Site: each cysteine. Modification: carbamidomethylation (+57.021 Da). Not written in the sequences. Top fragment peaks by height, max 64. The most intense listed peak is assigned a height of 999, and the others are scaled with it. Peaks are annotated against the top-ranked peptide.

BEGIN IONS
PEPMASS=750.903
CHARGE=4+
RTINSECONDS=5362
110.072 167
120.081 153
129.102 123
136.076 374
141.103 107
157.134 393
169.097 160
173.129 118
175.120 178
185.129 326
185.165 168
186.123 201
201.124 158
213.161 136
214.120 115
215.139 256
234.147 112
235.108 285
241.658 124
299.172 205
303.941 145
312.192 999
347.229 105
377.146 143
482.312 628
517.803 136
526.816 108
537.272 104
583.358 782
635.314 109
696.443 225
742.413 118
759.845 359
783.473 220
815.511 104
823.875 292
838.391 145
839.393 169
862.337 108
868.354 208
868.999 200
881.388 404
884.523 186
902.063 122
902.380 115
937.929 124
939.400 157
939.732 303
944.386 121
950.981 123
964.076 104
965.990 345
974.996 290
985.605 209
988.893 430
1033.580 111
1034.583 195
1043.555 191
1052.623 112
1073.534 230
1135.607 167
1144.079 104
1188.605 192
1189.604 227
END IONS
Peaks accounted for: [(175.120, "y1 +R"), (482.312, "y4 +PPI"), (241.658, "y4²⁺"), (583.358, "y5 +T"), (696.443, "y6 +I"), (783.473, "y7 +S"), (884.523, "y8 +T"), (1052.623, "y10 +PA"), (526.816, "y10²⁺"), (974.996, "b19²⁺"), (517.803, "y10-H2O²⁺"), (965.990, "b19-H2O²⁺"), (1144.079, "b23-H2O²⁺"), (312.192, "internal-ITP"), (110.072, "imm H"), (136.076, "imm Y")]
Best hit: EASIVVSVLHSPHSGPSYTPATSITPPIR
Match confidence: good
Modifications: none
Matched intensity: 36%
Bonds covered: 7 of 28
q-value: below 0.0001
From protein: Basement membrane-specific heparan sulfate proteoglycan core protein (Hspg2, E9PZ16)
Protein positions: 2126-2154
Protein's organism: Mus musculus
Observed mass: 2999.583 Da

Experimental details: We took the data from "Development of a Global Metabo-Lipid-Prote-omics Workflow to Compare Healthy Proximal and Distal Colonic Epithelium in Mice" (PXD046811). The sample was sourced from Mus musculus. Sample details: genotype: wild type; health: healthy. Proteolysis: trypsin. Peptides were fragmented with HCD and the spectra were recorded on Q Exactive HF-X.